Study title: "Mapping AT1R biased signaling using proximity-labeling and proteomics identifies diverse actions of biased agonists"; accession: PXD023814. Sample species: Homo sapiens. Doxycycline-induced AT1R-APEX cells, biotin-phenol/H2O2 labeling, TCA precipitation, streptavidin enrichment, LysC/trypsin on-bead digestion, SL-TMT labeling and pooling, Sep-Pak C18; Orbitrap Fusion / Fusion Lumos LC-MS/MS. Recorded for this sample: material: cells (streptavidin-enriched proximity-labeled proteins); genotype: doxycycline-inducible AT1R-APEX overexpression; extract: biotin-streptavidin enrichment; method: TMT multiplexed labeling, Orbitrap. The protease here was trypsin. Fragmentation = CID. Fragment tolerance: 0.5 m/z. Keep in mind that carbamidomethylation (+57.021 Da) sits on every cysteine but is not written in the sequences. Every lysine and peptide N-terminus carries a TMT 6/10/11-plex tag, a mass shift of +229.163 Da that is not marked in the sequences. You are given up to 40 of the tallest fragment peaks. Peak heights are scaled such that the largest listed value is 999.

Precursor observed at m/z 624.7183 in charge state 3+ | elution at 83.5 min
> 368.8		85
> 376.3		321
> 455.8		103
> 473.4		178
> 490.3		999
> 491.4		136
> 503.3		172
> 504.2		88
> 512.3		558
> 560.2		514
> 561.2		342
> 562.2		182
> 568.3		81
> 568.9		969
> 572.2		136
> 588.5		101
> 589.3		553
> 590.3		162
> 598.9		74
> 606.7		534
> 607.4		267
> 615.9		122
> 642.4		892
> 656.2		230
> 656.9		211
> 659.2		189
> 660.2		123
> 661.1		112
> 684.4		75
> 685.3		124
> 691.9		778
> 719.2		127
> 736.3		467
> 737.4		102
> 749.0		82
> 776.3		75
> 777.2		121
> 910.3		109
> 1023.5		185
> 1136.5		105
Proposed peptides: {"IGYIYALLFVNK": "almost certain"}
Mods: only the fixed ones
Elemental formula: C87[13C]8H148N16[15N]2O20
Precursor error: +0.2 ppm
Matched intensity: 64%
Bonds covered: 7 of 11
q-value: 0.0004
Measured neutral mass: 1871.133 Da
Order taken from the database: I1-I4, Y5-A6
Ion assignments: 376.3 y1 +K; 490.3 y2 +N; 589.3 y3 +V; 736.3 y4 +F; 368.8 y4^2+; 598.9 y8^2+; 910.3 b6; 455.8 b6^2+; 1023.5 b7 +L; 512.3 b7^2+; 1136.5 b8 +L; 568.9 b8^2+; 642.4 b9^2+ +F; 691.9 b10^2+ +V; 749.0 b11^2+ +N; 503.3 b7-H2O^2+; 491.4 y2 isotope; 590.3 y3 isotope; 737.4 y4 isotope